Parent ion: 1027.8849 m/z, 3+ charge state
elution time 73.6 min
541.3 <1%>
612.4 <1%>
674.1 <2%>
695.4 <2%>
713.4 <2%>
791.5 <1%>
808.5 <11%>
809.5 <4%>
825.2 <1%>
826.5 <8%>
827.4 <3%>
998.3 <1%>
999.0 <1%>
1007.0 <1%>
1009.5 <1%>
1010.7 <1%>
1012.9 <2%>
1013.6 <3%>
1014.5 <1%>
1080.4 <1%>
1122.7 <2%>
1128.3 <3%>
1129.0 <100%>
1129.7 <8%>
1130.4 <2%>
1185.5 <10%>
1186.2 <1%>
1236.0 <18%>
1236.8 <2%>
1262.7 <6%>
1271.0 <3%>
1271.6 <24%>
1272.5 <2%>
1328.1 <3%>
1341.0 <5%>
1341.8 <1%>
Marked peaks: 1129.0 y21 2+; 1185.5 y22 2+ +L; 1236.0 y23 2+ +T; 1271.6 y24 2+ +A; 1328.1 y25 2+ +I; 826.5 b8; 1013.6 y19-H2O 2+; 695.4 b7-H2O; 808.5 b8-H2O; 827.4 b8 13C
Peptide call: GLEQIATLPDPVGEISDLTYRPSGIQVGR, 90%
Molecular formula: C135H221N37O45 | Intensity explained: 76% | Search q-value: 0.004 | Order not fixed by the main ion series: G1-Q4, P9-R29

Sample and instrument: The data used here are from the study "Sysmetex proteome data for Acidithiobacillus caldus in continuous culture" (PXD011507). The specimen is from Acidithiobacillus caldus. Experimental condition: strain: DSM 8584; genome: GCF_000175575.2; setting: axenic continuous culture, 38 °C; medium: Mackintosh basal salt medium with 5 mM potassium tetrathionate, pH 2.0. Protein cleavage by trypsin. Fragmentation by CID; spectra measured on LTQ Orbitrap Elite. Fragment m/z values are accurate only to about 0.5.